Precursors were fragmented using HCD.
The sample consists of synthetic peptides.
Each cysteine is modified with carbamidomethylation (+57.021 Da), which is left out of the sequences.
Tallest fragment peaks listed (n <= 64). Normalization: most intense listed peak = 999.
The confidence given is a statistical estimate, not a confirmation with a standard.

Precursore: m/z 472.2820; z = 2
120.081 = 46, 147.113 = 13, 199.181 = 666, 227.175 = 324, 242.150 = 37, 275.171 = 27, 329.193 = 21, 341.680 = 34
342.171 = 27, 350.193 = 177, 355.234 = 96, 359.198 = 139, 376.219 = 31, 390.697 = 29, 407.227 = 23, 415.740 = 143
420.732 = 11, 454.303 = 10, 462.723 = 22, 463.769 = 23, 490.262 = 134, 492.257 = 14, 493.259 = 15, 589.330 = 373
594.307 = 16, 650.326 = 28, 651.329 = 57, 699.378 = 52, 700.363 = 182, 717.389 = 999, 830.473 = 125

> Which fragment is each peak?
* 147.113 = y1 +K
* 275.171 = y3 +GA
* 376.219 = y4 +T
* 490.262 = y5 +N
* 589.330 = y6 +V
* 717.389 = y7 +Q
* 359.198 = y7 2+
* 830.473 = y8 +L
* 415.740 = y8 2+
* 227.175 = b2 +LL
* 355.234 = b3 +Q
* 454.303 = b4 +V
* 699.378 = y7-H2O
* 700.363 = y7-NH3
* 350.193 = y7-H2O 2+
* 407.227 = y8-NH3 2+
* 199.181 = a2
* 463.769 = precursor-NH3 2+
* 242.150 = internal-LQ

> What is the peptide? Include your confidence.
LLQVNTGAK
Est. probability: 0.99
Next best: none

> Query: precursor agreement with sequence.
Calculated m/z 472.2822 implies an error of -0.4 ppm.

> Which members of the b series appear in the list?
b2, b3 and b4.

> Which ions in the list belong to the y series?
y1, y3, y4, y5, y6, y7 and y8.

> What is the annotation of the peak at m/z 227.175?
What appears at m/z 227.175 is b2, namely the first 2 residues (LL), charge 1+.